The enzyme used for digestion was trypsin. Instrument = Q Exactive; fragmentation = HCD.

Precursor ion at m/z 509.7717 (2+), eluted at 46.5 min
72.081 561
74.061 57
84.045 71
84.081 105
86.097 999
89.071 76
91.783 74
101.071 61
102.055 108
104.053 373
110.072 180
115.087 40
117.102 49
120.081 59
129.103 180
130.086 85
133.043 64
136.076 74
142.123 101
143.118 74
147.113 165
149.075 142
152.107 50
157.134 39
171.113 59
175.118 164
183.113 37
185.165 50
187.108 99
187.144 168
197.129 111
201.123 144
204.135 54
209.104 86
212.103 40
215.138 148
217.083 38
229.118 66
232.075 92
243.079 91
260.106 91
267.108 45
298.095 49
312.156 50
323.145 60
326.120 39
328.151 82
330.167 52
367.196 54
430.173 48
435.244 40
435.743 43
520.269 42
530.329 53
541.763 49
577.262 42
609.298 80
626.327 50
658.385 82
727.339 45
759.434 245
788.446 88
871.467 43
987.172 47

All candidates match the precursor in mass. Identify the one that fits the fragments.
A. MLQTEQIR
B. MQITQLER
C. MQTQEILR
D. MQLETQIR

It's C: MQTQEILR. The number of matched b and y ions is 1 for A, 3 for B, 5 for C and 3 for D.

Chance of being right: 99%
Peaks accounted for:
74.061  imm(T)
84.045  imm(E-18)
86.097  imm(L/I)
101.071  imm(Q)
102.055  imm(E)
104.053  imm(M)
175.118  y1
243.079  b2-17
260.106  b2
435.244  y7-18^2+
435.743  y7-18^2+ M+1
530.329  y4
658.385  y5
759.434  y6